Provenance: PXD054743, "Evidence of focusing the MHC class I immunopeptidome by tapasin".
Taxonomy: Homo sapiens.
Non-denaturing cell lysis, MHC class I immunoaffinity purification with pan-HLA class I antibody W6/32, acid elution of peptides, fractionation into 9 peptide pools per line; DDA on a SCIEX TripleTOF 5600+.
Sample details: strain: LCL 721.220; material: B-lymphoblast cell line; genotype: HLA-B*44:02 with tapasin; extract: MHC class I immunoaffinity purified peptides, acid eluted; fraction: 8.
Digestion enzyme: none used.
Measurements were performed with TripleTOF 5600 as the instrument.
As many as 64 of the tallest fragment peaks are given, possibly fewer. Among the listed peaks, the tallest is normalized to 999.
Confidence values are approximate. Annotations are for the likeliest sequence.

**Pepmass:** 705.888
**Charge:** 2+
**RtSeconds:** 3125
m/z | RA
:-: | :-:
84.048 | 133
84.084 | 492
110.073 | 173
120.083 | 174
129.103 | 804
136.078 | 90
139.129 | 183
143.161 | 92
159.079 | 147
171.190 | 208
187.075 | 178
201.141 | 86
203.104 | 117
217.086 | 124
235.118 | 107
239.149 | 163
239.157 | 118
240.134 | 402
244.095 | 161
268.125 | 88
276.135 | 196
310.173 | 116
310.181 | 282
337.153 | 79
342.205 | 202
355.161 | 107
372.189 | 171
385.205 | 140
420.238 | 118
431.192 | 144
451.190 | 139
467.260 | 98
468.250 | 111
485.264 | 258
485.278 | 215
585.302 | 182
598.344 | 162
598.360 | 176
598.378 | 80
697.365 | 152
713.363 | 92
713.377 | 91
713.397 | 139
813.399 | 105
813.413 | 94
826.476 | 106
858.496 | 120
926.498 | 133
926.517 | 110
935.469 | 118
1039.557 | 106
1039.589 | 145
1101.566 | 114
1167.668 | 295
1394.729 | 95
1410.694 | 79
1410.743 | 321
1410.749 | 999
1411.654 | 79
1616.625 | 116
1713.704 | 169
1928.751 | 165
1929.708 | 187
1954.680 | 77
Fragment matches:
mz,ion
310.17,y2
585.30,y4
813.41,y6
926.50,y7
1039.59,y8
1167.67,y9
244.10,b2
372.19,b3
485.28,b4
598.36,b5
713.38,b6
826.48,b7
355.16,b3-17
467.26,b4-18
468.25,b4-17
697.37,precursor-17^2+
342.21,LID internal
120.08,immonium F
136.08,immonium Y
Hits:
* NEKLIDIFQKY, probability 0.99
Modified residues: none
Calculated mass: 1409.7555 Da
Bond coverage: 7 of 10
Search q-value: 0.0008
Taxon: Homo sapiens
Neutral mass: 1409.761 Da
Stretches of unproven order: N1-E2, F8-Q9, K10-Y11